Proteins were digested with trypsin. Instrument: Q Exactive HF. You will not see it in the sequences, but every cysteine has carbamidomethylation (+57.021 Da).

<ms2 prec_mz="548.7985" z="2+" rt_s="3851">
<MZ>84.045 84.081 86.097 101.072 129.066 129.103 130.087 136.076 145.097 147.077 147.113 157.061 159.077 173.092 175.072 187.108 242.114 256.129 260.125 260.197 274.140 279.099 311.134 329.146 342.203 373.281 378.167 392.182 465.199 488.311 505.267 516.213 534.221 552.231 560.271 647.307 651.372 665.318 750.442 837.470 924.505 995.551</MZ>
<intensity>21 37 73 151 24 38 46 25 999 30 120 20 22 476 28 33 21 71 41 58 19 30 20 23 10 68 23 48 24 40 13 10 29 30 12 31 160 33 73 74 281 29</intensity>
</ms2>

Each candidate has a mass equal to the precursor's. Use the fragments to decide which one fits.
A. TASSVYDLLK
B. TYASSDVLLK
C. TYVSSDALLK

A, that is, TASSVYDLLK.

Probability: 0.99
Peak annotations: a2 = 145.097, b2 = 173.092, y8 = 924.505, y5 = 651.372, y1 = 147.113, y7 = 837.470, y6 = 750.442, Imm-L/I = 86.097, int SSV-H2O = 256.129, y3 = 373.281, y2 = 260.197, int YDL = 392.182, y1-NH3 = 130.087, b3 = 260.125, y4 = 488.311, y1-H2O = 129.103, Imm-K-NH3 = 84.081, int SV = 187.108, int SS-CO = 147.077, int YD = 279.099, y9 = 995.551, int SS = 175.072, Imm-Y = 136.076, int SVYD = 465.199, b4-H2O = 329.146, int VYD = 378.167, int AS = 159.077, b3-H2O = 242.114, int SS-H2O = 157.061, int SSV = 274.140, int YDLL = 505.267, int DLL = 342.203